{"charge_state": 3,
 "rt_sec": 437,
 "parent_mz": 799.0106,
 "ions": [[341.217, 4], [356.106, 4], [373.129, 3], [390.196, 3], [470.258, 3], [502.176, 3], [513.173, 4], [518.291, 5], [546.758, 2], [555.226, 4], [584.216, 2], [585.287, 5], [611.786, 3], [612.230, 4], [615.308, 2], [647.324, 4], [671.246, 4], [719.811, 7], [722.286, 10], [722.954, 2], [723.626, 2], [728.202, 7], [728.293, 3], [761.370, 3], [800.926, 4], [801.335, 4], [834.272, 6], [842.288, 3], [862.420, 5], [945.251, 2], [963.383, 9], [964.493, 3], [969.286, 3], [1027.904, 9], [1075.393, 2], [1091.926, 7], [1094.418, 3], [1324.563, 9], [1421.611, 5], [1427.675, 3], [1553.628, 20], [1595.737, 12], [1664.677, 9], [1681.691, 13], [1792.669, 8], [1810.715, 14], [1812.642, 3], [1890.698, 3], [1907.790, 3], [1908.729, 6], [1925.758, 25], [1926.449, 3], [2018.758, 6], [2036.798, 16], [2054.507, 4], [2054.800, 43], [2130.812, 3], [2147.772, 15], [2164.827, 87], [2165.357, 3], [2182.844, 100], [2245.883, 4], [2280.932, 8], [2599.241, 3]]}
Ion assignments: y3 +KDQ at 390.196 | y4 +K at 518.291 | y6 +NE at 761.370 | y7 +T at 862.420 | y9^2+ +ET at 546.758 | y11 +CE at 1324.563 | y12^2+ +N at 719.811 | y13 +D at 1553.628 | y14 +Q at 1681.691 | y15 +E at 1810.715 | y16 +D at 1925.758 | y16^2+ at 963.383 | y17 +E at 2054.800 | y17^2+ at 1027.904 | y18 +Q at 2182.844 | y18^2+ at 1091.926 | y18^3+ at 728.293 | b3 +LVQ at 341.217 | b4 +E at 470.258 | b5 +D at 585.287 | y14-NH3 at 1664.677 | y16-NH3 at 1908.729 | y17-H2O at 2036.798 | y18-H2O at 2164.827 | internal QEDE at 502.176
Potential peptides:
* LVQEDEQDNCEETTNEKKDQ [almost certain]
Chemical formula: C94H151N27O44S
Monoisotopic mass: 2394.0129 Da
Precursor error: -1.2 ppm
Source protein: Protein LBH (Lbh, Q9CX60)
Position in protein: 86-105
Species: Mus musculus
Neutral mass: 2394.010 Da
Order not shown by the fragments: L1-V2, C10-E11, E12-T13, N15-E16, K18-Q20

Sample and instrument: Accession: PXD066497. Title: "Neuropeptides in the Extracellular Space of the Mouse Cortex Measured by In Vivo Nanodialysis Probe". The origin of the sample is Mus musculus. Undigested sample; no protease applied. The mass spectrometer was timsTOF Pro.